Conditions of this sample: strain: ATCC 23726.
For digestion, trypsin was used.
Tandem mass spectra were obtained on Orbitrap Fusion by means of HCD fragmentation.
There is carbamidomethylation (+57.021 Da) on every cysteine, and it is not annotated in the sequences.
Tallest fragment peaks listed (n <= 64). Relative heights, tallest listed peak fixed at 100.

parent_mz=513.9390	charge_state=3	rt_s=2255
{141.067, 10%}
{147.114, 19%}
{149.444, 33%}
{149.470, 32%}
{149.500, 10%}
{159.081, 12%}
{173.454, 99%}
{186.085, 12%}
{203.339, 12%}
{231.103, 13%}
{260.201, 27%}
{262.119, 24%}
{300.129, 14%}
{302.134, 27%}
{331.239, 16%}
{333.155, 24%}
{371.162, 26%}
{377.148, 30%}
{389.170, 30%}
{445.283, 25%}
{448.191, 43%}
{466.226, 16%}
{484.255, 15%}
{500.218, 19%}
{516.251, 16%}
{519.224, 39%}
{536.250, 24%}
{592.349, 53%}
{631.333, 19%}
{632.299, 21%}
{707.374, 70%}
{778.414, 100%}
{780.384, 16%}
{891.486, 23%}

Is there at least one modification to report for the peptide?
The answer is no.

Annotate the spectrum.
147.114 (y1 +K), 260.201 (y2 +L), 331.239 (y3 +A), 445.283 (y4 +N), 592.349 (y5 +F), 707.374 (y6 +D), 778.414 (y7 +A), 891.486 (y8 +L), 302.134 (int(TEA)), 377.148 (int(DFN)), 389.170 (int(STEA))

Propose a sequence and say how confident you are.
FSTEALLADFNALK
Match confidence: almost certain

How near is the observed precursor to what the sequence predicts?
The m/z should be 513.9400 in theory, so the error is -1.9 ppm.

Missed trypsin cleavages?
Missed sites: 0.

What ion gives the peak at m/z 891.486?
m/z 891.486 represents y8, namely the last 8 residues (LADFNALK), charge 1+.

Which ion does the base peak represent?
Ion: y7. m/z: 778.414. Corresponds to the last 7 residues (ADFNALK), charge 1+.